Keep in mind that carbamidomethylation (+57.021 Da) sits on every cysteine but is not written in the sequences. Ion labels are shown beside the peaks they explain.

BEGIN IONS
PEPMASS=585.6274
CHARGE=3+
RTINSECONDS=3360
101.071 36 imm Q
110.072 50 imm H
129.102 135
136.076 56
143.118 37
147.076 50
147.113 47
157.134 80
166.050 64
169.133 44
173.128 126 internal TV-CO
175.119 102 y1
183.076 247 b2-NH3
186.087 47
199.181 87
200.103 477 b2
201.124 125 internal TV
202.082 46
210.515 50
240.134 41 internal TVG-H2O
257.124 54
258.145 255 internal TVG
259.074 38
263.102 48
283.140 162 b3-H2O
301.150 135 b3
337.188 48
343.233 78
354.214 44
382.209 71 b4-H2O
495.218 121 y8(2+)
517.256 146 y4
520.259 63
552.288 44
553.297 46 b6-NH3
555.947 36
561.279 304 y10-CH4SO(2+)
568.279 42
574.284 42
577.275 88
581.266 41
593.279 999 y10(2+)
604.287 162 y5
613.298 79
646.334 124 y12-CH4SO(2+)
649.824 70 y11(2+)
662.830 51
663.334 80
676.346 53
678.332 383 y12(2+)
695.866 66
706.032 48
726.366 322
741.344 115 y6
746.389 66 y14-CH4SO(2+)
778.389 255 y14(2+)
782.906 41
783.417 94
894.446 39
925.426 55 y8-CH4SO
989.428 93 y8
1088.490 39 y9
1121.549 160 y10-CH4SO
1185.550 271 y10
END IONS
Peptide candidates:
  AQTVGLPVTM(+15.99)HSPNMR - 0.99
Mods: oxidation on M10
Theoretical neutral mass: 1753.8604 Da
Precursor error: +0.0 ppm
Protein match: Serine/threonine-protein kinase SIK2 (SIK2, Q9H0K1)

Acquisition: Species sampled: Homo sapiens. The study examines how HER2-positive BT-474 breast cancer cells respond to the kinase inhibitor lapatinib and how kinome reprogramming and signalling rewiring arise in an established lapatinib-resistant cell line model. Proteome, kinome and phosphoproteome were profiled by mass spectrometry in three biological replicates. The sample: material: cultured breast cancer cells. Enzymatic digestion was performed using trypsin. Fragmented by HCD.